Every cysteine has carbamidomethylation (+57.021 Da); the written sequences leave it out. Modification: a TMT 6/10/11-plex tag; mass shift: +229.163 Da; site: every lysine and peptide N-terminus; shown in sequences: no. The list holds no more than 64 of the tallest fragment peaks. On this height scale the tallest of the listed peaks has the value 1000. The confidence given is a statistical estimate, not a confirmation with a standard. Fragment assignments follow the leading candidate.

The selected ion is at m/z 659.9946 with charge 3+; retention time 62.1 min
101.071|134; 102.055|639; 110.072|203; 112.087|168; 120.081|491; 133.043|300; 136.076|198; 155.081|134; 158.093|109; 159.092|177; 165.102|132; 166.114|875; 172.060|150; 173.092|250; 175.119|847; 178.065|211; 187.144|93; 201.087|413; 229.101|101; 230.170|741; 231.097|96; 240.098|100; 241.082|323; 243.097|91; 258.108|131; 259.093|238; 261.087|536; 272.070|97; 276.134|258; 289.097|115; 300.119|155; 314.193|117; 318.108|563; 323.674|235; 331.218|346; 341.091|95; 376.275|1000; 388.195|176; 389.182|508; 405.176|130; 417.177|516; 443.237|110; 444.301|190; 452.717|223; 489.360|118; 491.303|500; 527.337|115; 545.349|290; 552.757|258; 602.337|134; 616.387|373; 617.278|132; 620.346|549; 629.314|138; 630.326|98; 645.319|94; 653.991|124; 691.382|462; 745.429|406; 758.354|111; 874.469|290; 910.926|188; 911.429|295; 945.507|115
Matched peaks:
m/z 175.119: y1
m/z 166.114: y2^2
m/z 323.674: y4^2
m/z 388.195: y5^2
m/z 452.717: y6^2
m/z 552.757: y8^2
m/z 617.278: y9^2
m/z 331.218: b1
m/z 444.301: b2
m/z 545.349: b3
m/z 616.387: b4
m/z 745.429: b5
m/z 874.469: b6
m/z 945.507: b7
m/z 158.093: y1-NH3
m/z 314.193: y2-NH3
m/z 443.237: y3-NH3
m/z 629.314: y4-NH3
m/z 758.354: y5-NH3
m/z 527.337: b3-H2O
m/z 653.991: prec-H2O^3
m/z 102.055: imm E
m/z 112.087: imm R-NH3
m/z 159.092: imm W
m/z 230.170: tag ion
ID: TLTAEEAEEEWERR, almost certain, 99%
Mods: only the fixed ones
Protein match: General transcription factor IIF subunit 1 (Gtf2f1, Q3THK3)
Measured neutral mass: 1976.962 Da

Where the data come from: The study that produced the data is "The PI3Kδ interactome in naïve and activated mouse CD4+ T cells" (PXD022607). Species sampled: Mus musculus. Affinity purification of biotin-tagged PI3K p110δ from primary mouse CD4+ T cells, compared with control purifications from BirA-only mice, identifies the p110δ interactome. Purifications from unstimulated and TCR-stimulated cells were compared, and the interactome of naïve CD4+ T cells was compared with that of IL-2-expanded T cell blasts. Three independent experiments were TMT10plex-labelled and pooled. Experimental condition: material: CD4+ T cell blasts; extract: streptavidin affinity purification; mixed: p110δ-AviTag vs control pull-down, unstimulated vs TCR-stimulated. Proteins were digested with trypsin. Mass spectrometer Q Exactive Plus, fragmentation HCD.